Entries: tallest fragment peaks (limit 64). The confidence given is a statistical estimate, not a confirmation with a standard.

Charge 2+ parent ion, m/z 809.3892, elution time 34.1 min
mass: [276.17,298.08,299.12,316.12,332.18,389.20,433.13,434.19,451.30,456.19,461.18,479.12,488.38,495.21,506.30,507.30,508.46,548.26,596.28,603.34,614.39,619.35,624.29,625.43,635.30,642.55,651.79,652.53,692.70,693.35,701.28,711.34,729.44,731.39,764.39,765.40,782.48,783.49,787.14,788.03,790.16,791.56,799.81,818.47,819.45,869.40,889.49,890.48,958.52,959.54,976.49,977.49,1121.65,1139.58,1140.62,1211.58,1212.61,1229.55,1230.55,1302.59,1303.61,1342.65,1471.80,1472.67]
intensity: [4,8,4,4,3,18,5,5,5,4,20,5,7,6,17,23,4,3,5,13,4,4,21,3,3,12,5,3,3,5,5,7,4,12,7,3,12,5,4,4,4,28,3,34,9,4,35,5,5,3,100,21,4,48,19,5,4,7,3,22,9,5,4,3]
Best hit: ESVYYSASQDVLEK
Probability: 0.99
PTMs: none
Monoisotopic mass: 1616.7570 Da
Precursor error: +4.2 ppm
Matched intensity: 74%
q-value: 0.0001
Protein: RNA-editing substrate-binding complex 6 protein domain-containing protein (Tb10.6k15.0310, Q389X9)
Protein positions: 351-364
Protein's organism: Trypanosoma brucei
Neutral mass: 1616.764 Da
Peak identities: 976.49 is y9, 1139.58 is y10, 889.49 is y8, 818.47 is y7, 1302.59 is y11, 624.29 is b5-H2O, 977.49 is y9 iso1, 461.18 is b4-H2O, 1140.62 is y10 iso1, 389.20 is y3, 603.34 is y5, 782.48 is b7-H2O, 731.39 is y6, 1303.61 is y11 iso1, 819.45 is y7 iso1, 298.08 is b3-H2O, 711.34 is b6-H2O, 1229.55 is b11, 488.38 is y4, 783.49 is b7-H2O iso1, 890.48 is y8 iso1, 1342.65 is b12, 651.79 is y11 2+, 1211.58 is b11-H2O, 451.30 is a4, 701.28 is a6, 958.52 is y9-H2O, 479.12 is b4, 729.44 is b6, 276.17 is y2, 316.12 is b3, 614.39 is a5, 1121.65 is y10-H2O, 869.40 is b8-H2O, 1230.55 is b11 iso1, 625.43 is b5-H2O iso1

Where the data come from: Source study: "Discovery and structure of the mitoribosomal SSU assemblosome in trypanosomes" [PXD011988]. The sample was taken from Trypanosoma brucei brucei TREU927. The sample: strain: TREU927; material: affinity-purified mitoribosomal small subunit assembly intermediate. Proteins were proteolysed with trypsin. Instrument for these spectra: LTQ Orbitrap Elite. Expect fragment mass errors of up to 0.5 m/z.